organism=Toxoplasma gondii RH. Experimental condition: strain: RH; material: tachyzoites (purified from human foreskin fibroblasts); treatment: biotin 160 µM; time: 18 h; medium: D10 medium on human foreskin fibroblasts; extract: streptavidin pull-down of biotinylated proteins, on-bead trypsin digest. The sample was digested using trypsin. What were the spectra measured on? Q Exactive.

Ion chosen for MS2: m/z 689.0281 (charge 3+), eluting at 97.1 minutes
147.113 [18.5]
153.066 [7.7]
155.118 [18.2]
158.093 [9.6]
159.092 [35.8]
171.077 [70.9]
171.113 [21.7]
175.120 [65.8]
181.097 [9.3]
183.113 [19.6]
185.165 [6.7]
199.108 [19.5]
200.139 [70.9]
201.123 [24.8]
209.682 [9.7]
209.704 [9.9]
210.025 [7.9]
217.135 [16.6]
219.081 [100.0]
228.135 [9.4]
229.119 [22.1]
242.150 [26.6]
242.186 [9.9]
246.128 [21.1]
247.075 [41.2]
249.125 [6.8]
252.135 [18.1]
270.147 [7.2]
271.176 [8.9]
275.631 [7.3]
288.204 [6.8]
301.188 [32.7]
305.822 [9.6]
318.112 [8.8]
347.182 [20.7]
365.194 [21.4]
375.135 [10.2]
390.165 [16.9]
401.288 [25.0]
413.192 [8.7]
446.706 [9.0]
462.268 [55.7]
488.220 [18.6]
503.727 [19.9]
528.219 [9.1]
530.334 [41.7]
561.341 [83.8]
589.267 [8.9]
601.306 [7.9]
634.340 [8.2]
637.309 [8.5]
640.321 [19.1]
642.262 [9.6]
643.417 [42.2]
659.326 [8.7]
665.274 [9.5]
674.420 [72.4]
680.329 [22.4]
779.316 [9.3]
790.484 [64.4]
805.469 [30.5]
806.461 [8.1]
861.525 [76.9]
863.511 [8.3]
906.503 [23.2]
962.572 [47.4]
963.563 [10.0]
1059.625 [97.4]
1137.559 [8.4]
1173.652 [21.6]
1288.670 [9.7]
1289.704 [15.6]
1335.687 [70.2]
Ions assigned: 158.093 is y1-NH3, 175.120 is y1, 200.139 is a2, 228.135 is b2, 252.135 is internal PTA-H2O, 270.147 is internal PTA, 271.176 is y2-NH3, 288.204 is y2, 347.182 is b3-H2O, 365.194 is b3, 401.288 is y3, 413.192 is internal HGFA, 446.706 is b8++, 503.727 is b9++, 530.334 is y4, 640.321 is b6, 643.417 is y5, 790.484 is y6, 861.525 is y7, 962.572 is y8, 1059.625 is y9, 1173.652 is y10
Sequence: NLHGFAHDNPTAFLEILR
How sure: 0.99
Other contenders: none
Molecular formula: C94H141N27O26
Calculated monoisotopic mass: 2064.0541 Da
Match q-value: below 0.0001
Protein's organism: Toxoplasma gondii
Measured neutral mass: 2064.062 Da
Order taken from the database: N1-L2, G4-A6, H7-D8